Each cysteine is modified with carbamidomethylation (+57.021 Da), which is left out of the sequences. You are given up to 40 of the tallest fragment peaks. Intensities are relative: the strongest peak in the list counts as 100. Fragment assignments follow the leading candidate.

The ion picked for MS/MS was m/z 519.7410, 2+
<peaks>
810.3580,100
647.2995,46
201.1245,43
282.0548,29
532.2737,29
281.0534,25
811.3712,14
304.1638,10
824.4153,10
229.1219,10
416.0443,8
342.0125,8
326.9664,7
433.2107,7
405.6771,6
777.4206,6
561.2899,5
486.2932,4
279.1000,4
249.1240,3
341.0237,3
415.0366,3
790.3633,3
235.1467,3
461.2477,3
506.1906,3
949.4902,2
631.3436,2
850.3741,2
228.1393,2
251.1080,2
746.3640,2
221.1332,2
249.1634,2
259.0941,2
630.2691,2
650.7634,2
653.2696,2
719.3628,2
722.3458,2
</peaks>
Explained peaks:
304.1638,y2
433.2107,y3
532.2737,y4
647.2995,y5
810.3580,y6
405.6771,y6^2+
229.1219,b2
630.2691,y5-17
201.1245,a2
259.0941,EE internal
279.1000,YD internal
Sequence: DLYDVEER, probability 99%
Monoisotopic mass: 1037.4666 Da
Matched intensity: 61%
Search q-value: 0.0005
Neutral mass: 1037.467 Da

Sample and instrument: The specimen is from Oncorhynchus mykiss. Conditions of this sample: material: posterior intestinal mucosa; treatment: mock exposure (sterile tryptic soya broth); time: 3 days post exposure; extract: FASP tryptic digest. The digestion used trypsin. The peptides were measured on TripleTOF 5600.